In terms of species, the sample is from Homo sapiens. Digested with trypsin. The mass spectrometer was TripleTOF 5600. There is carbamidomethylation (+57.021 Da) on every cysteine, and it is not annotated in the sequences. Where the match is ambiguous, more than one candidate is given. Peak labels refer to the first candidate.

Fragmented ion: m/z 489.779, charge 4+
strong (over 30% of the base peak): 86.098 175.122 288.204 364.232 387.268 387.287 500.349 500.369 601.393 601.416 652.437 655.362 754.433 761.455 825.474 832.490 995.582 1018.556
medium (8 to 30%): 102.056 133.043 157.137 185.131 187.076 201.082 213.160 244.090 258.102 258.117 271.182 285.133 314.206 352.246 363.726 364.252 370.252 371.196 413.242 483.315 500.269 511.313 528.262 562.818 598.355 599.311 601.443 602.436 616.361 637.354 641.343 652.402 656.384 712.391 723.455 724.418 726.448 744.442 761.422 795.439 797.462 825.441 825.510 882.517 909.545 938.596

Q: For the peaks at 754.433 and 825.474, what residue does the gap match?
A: Gap: 71.041 | Match: alanine (A) | Residue mass: 71.037

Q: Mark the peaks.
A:
m/z 86.098: Imm-L/I
m/z 102.056: Imm-E
m/z 133.043: Imm-C(cam)
m/z 175.122: y1
m/z 271.182: y2-NH3
m/z 288.204: y2
m/z 364.232: b3
m/z 370.252: y3-NH3
m/z 371.196: internal ALGE
m/z 387.268: y3
m/z 413.242: b8++
m/z 483.315: a4
m/z 500.349: y4
m/z 511.313: b4
m/z 562.818: b11++
m/z 601.393: y5
m/z 637.354: b6-H2O
m/z 655.362: b6
m/z 754.433: b7
m/z 761.422: y6
m/z 825.474: b8
m/z 832.490: y7
m/z 995.582: b10
m/z 1018.556: y9

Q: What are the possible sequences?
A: LIHFSGVALGEACTIVLR
Match confidence: 99%

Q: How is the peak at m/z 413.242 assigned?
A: m/z 413.242 is labelled b8++, which refers to the first 8 residues (LIHFSGVA), charge 2+.